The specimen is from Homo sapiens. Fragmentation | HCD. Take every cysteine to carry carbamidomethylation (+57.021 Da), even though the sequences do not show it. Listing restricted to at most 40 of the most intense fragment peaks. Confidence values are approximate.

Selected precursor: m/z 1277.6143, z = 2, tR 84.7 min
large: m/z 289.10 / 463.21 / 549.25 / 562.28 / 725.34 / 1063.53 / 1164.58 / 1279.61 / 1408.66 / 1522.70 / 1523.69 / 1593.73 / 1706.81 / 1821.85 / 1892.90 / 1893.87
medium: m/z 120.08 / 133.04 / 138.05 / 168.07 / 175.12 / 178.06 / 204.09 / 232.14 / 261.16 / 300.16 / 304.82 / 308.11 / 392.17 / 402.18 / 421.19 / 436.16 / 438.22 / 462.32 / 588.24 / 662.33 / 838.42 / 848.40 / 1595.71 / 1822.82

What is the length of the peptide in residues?
Peptide length = 22 residues.

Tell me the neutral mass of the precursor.
(m/z − 1.00728) × 2 = 2553.214 Da.

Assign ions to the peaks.
175.12 = y1, 232.14 = y2, 392.17 = y3, 463.21 = y4, 562.28 = y5, 725.34 = y6, 838.42 = y7, 1063.53 = y9, 1164.58 = y10, 1279.61 = y11, 1408.66 = y12, 1522.70 = y13, 1593.73 = y14, 1706.81 = y15, 1821.85 = y16, 1892.90 = y17, 261.16 = b2, 421.19 = b3, 549.25 = b4, 662.33 = b5, 848.40 = b7, 289.10 = int. CQ, 300.16 = int. IAD, 308.11 = int. FC, 402.18 = int. CQI, 436.16 = int. FCQ, 120.08 = imm. F, 133.04 = imm. C(cam)

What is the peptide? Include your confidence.
LFCQIADLANEDTPQLYVACGR [confident, 99%]

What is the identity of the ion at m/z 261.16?
That peak, m/z 261.16, is b2: the first 2 residues (LF), charge 1+.

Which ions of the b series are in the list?
b2, b3, b4, b5 and b7.

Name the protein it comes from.
Splicing factor 3B subunit 3 (SF3B3, Q15393), residues 408 to 429.

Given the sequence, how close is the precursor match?
That is an error of +5.8 ppm, since the calculated m/z is 1277.6069.